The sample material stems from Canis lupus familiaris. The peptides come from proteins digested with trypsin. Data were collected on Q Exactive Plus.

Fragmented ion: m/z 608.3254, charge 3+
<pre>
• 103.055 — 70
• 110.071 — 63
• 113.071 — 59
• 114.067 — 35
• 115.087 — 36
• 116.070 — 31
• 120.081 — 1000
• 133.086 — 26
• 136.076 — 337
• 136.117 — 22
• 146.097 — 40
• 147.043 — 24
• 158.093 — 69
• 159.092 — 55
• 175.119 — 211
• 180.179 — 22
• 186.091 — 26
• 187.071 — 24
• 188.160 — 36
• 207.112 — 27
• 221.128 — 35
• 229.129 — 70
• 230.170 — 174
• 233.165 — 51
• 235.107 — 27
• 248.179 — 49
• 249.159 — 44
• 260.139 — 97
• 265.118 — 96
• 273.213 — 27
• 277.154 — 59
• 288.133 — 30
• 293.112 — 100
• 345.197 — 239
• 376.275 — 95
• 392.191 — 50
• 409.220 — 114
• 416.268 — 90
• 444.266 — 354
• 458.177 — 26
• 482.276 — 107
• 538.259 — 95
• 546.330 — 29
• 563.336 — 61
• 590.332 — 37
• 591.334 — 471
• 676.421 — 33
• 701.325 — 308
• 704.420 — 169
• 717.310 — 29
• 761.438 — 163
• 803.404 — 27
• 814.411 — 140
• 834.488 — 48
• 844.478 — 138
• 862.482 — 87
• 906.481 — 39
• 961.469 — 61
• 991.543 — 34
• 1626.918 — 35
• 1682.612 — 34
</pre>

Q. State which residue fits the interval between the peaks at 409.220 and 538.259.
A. The separation is 129.039, consistent with glutamate (E) at residue mass 129.043.

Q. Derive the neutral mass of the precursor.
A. It is 1821.954 Da, since (m/z − 1.00728) × 3 gives that value.

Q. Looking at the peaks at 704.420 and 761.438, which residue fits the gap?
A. Observed 57.018, residue mass 57.021, matched to glycine (G).

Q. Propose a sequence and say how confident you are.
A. [+229.1629]-DVFLGTFLYEYAR
ID confidence: 99%

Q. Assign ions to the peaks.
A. 120.081 imm F, 591.334 b3, 444.266 b2, 136.076 imm Y, 701.325 y5, 345.197 b1, 175.119 y1, 230.170 intact tag, 704.420 b4, 761.438 b5, 814.411 y6, 844.478 b6-H2O, 409.220 y3, 293.112 int YE, 265.118 int YE-CO, 538.259 y4, 416.268 a2, 862.482 b6, 229.129 y2-NH3, 158.093 y1-NH3, 961.469 y7, 563.336 a3, 277.154 int LY, 392.191 y3-NH3, 834.488 a6, 249.159 int LY-CO, 991.543 b7-H2O, 676.421 a4, 207.112 int YA-CO, 235.107 int YA

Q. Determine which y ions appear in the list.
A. y1, y3, y4, y5, y6 and y7.

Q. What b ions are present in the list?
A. b1, b2, b3, b4, b5 and b6.

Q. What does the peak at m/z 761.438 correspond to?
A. It is b5 at m/z 761.438: the first 5 residues (DVFLG), charge 1+.

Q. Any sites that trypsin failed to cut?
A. No missed sites.